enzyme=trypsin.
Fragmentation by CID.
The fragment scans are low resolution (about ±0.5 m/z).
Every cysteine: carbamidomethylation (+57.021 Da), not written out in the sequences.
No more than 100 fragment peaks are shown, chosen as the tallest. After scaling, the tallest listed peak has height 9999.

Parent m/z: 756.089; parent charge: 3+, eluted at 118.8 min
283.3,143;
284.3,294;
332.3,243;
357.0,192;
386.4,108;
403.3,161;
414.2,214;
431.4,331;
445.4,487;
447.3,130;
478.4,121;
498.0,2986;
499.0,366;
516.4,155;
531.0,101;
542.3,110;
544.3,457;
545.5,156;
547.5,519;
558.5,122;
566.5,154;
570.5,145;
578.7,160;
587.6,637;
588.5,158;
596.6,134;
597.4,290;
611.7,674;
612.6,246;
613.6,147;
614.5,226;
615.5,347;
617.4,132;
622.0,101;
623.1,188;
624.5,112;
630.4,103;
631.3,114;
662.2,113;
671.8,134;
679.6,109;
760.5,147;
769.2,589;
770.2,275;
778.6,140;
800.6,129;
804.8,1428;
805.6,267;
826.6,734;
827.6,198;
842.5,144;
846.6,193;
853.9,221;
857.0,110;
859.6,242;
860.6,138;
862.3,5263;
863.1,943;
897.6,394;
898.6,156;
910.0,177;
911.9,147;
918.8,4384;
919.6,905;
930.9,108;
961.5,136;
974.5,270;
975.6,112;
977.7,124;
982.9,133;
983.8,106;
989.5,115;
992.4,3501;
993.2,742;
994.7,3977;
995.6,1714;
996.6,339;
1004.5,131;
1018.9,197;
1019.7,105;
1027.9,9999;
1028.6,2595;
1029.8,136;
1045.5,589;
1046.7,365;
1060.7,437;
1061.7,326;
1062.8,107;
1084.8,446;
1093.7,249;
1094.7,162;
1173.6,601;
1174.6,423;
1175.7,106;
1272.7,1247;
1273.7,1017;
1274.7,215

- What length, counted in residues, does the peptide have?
  It has 22 residues.

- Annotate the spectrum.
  {"b(3)": 284.3, "y(3)": 332.3, "y(4)": 445.4, "y(10)^2+": 498.0, "b(5)": 544.3, "b(5) 13C": 545.5, "y(11)^2+": 547.5, "y(6)-18": 597.4, "y(12)^2+": 611.7, "y(6)": 615.5, "y(16)^2+": 804.8, "b(8)": 859.6, "b(8) 13C": 860.6, "y(17)^2+": 862.3, "y(9)": 897.6, "y(9) 13C": 898.6, "y(18)^2+": 918.8, "b(9)": 974.5, "b(9) 13C": 975.6, "y(19)^2+": 992.4, "y(10)": 994.7, "y(10) 13C": 995.6, "y(20)^2+": 1027.9, "b(10)": 1045.5, "b(10) 13C": 1046.7, "b(21)^2+": 1060.7, "y(11)": 1093.7, "y(11) 13C": 1094.7, "b(11)": 1173.6, "b(11) 13C": 1174.6, "b(12)": 1272.7, "b(12) 13C": 1273.7}

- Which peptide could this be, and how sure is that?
  VLAFLDAEDAKVPANPGILNAK (confidence 99%)

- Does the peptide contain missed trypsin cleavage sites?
  Yes: after K11 (1 in all).

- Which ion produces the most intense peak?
  Ion: y(20)^2+. m/z: 1027.9. Corresponds to the last 20 residues (AFLDAEDAKVPANPGILNAK), charge 2+.

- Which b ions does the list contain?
  b3, b5, b8, b9, b10, b11, b12 and b21.